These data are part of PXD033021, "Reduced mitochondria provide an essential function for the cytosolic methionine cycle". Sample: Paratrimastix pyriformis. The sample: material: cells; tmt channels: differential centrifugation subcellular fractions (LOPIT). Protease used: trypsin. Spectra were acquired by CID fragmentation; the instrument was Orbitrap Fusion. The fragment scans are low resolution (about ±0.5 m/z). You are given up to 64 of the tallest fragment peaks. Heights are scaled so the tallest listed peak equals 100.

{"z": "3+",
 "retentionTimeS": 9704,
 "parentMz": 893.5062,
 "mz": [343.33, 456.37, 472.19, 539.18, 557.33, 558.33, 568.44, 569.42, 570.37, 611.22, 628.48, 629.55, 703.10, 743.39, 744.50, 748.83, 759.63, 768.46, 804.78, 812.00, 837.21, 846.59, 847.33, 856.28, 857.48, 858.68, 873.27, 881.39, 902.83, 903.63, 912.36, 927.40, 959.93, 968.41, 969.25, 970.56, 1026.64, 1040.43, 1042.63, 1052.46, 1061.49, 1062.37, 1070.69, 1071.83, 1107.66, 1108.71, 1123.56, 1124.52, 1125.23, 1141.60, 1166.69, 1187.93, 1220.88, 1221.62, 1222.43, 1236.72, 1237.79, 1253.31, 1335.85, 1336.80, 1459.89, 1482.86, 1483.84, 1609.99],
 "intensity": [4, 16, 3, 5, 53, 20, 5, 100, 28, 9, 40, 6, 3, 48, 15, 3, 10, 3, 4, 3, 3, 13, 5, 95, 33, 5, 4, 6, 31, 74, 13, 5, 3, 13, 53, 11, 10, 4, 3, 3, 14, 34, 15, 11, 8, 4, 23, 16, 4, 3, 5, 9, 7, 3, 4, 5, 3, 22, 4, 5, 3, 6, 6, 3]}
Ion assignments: 557.33 = y5, 628.48 = y6, 743.39 = y7, 856.28 = y8, 1070.69 = y10, 343.33 = b1, 456.37 = b2, 569.42 = b3, 1107.66 = b8, 1220.88 = b9, 1335.85 = b10, 912.36 = b14++, 968.41 = b15++, 1061.49 = b17++, 1166.69 = y11-NH3, 846.59 = b13-H2O++, 902.83 = b14-H2O++, 611.22 = y6-NH3 or b9++, 558.33 = y5 isotope, 570.37 = b3 isotope, 629.55 = y6 isotope, 744.50 = y7 isotope, 1071.83 = y10 isotope, 1108.71 = b8 isotope
Best hit: (+229.16)-ILLPPESQIDC(+57.02)LTIIDAPTAIR
Confidence in the match: confident
Chemical formula: C117[13C]4H205N28[15N]O36S; Calculated mass: 2677.4927 Da; Mass error: +1.5 ppm; Intensity explained: 58%; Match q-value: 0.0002; Organism: Paratrimastix pyriformis; Precursor neutral mass: 2677.497 Da